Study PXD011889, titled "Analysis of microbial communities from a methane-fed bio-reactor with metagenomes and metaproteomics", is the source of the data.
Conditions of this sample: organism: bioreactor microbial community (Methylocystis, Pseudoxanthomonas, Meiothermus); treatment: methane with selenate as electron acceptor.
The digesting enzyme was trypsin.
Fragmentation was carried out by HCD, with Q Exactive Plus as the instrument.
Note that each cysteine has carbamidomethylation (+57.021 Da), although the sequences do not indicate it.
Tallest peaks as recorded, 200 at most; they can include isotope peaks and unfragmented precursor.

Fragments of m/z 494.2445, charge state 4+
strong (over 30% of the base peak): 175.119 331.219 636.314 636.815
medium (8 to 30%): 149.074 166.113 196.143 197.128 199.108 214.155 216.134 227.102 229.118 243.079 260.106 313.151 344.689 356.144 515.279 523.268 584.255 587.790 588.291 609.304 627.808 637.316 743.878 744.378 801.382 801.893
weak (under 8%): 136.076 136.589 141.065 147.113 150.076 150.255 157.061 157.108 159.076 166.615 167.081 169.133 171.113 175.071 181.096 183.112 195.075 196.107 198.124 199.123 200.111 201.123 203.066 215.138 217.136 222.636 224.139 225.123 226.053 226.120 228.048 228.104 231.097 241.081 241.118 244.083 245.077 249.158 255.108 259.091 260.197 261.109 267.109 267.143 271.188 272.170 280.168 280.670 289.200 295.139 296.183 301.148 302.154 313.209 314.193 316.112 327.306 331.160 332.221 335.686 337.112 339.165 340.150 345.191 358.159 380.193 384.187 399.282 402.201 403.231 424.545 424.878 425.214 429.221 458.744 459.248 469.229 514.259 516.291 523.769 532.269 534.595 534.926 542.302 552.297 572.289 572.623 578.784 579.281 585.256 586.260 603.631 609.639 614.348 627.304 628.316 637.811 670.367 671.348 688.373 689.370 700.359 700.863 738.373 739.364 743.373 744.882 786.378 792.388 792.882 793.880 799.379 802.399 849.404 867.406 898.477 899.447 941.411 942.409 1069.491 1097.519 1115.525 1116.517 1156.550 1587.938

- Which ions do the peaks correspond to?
  175.119 y1 +R; 331.219 y2 +R; 166.113 y2(2+); 280.168 y4(2+) +LD; 688.373 y5 +E; 344.689 y5(2+); 402.201 y6(2+) +D; 458.744 y7(2+) +L; 523.268 y8(2+) +E; 587.790 y9(2+) +E; 636.314 y10(2+) +P; 424.545 y10(3+); 700.359 y11(2+) +K; 743.878 y12(2+) +S; 801.382 y13(2+) +D; 534.595 y13(3+); 572.289 y14(3+) +I; 260.106 b2 +MQ; 157.108 y1-H2O; 313.209 y2-H2O; 314.193 y2-NH3; 429.221 y3-NH3; 542.302 y4-NH3; 670.367 y5-H2O; 671.348 y5-NH3; 335.686 y5-H2O(2+); 786.378 y6-NH3; 898.477 y7-H2O; 899.447 y7-NH3; 514.259 y8-H2O(2+); 1156.550 y9-H2O; 578.784 y9-H2O(2+); 627.304 y10-H2O(2+); 627.808 y10-NH3(2+); 792.388 y13-H2O(2+); 243.079 b2-NH3; 175.071 int. DS-CO; 198.124 int. SK-H2O; 199.108 int. PE-CO; 201.123 int. ID-CO; 203.066 int. DS; 216.134 int. SK; 227.102 int. PE; 229.118 int. ID; 231.097 int. EE-CO; 241.081 int. EE-H2O; 245.077 int. DE; 259.091 int. EE; 313.151 int. DSK-H2O; 331.160 int. DSK; 340.150 int. ELD-H2O; 356.144 int. PEE; 358.159 int. ELD; 469.229 int. PEEL; 584.255 int. PEELD; 166.615 y2(2+) iso1; 200.111 int. PE-CO iso1; 217.136 int. SK iso1; 228.104 int. PE iso1; 244.083 b2-NH3 iso1; 261.109 b2 iso1; 280.670 y4(2+) iso1; 332.221 y2 iso1; 345.191 y5(2+) iso1; 424.878 y10(3+) iso1; 425.214 y10(3+) iso2; 459.248 y7(2+) iso1; 523.769 y8(2+) iso1; 534.926 y13(3+) iso1; 572.623 y14(3+) iso1; 579.281 y9-H2O(2+) iso1; 585.256 int. PEELD iso1; 588.291 y9(2+) iso1; 636.815 y10(2+) iso1; 637.316 y10(2+) iso2; 700.863 y11(2+) iso1; 744.378 y12(2+) iso1; 744.882 y12(2+) iso2

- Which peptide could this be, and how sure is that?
  MQIDSKPEELDELDRR - 0.99

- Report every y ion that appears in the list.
  y1, y2, y4, y5, y6, y7, y8, y9, y10, y11, y12, y13 and y14.